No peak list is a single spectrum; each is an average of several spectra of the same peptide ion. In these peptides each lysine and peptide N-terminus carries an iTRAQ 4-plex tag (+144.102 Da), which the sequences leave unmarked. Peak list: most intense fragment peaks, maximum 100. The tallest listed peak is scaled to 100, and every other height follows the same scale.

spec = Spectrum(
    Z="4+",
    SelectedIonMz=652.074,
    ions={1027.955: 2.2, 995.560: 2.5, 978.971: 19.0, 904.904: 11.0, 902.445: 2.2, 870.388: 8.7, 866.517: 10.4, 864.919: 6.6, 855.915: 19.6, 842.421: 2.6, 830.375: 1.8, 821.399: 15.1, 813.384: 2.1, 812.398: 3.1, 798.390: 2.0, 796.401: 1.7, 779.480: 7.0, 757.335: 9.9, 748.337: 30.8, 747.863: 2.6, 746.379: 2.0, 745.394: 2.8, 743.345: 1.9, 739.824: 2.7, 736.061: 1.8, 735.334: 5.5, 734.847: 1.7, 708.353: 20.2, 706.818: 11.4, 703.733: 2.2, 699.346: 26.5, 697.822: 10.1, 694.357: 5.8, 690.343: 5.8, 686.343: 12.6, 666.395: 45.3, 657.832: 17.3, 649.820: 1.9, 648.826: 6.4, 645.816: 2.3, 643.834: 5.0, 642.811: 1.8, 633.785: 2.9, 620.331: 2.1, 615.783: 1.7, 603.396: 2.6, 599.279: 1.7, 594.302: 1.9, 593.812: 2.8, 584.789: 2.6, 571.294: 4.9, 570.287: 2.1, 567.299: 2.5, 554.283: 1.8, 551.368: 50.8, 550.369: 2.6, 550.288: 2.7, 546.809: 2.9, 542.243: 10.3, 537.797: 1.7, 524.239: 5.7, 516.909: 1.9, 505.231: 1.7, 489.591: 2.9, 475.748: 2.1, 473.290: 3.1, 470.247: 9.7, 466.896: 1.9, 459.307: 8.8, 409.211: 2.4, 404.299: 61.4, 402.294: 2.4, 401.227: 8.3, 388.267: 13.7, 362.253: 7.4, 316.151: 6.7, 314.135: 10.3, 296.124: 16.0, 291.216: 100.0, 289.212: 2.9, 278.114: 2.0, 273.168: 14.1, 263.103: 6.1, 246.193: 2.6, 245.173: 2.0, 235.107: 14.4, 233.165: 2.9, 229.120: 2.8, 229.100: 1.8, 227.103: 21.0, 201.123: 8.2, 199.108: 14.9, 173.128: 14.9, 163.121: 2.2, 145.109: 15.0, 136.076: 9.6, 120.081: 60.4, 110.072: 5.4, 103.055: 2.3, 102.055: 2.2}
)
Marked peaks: 291.216 [y1 +K], 404.299 [y2 +L], 551.368 [y3 +F], 666.395 [y4 +D], 779.480 [y5 +L], 866.517 [y6 +S], 995.560 [y7 +E], 546.809 [y8^2+ +P], 273.168 [b1 +Q], 401.227 [b2 +Q], 599.279 [b9^2+], 706.818 [b11^2+ +SQ], 757.335 [b12^2+ +T], 870.388 [b14^2+ +PE], 1027.955 [b17^2+ +SLD], 537.797 [y8-H2O^2+], 470.247 [b3-H3PO4], 571.294 [b4-H3PO4], 830.375 [b7-H3PO4], 550.288 [b9-H3PO4^2+], 633.785 [b10-H2O^2+], 657.832 [b11-H3PO4^2+], 697.822 [b11-H2O^2+], 708.353 [b12-H3PO4^2+], 748.337 [b12-H2O^2+], 821.399 [b14-H3PO4^2+], 864.919 [b15-H3PO4^2+], 904.904 [b15-H2O^2+], 978.971 [b17-H3PO4^2+], 245.173 [a1], 173.128 [LS-CO internal], 199.108 [TP internal], 201.123 [LS internal], 227.103 [PE internal], 229.120 [LD internal], 235.107 [DF-CO internal], 263.103 [DF internal], 296.124 [PES-H2O internal], 314.135 [PES internal], 316.151 [SLD internal], 542.243 [PESLD internal], 102.055 [imm E], 120.081 [imm F], 145.109 [cleaved tag]
Leading candidate: QQS(+79.97)TGSDRLSQTPESLDFLK (75%); else QQST(+79.97)GSDRLSQTPESLDFLK (10%); else QQSTGS(+79.97)DRLSQTPESLDFLK (10%)
Positional isomers that this scan does not fully resolve.

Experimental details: Sample from Mus musculus. Which fragmentation method? HCD.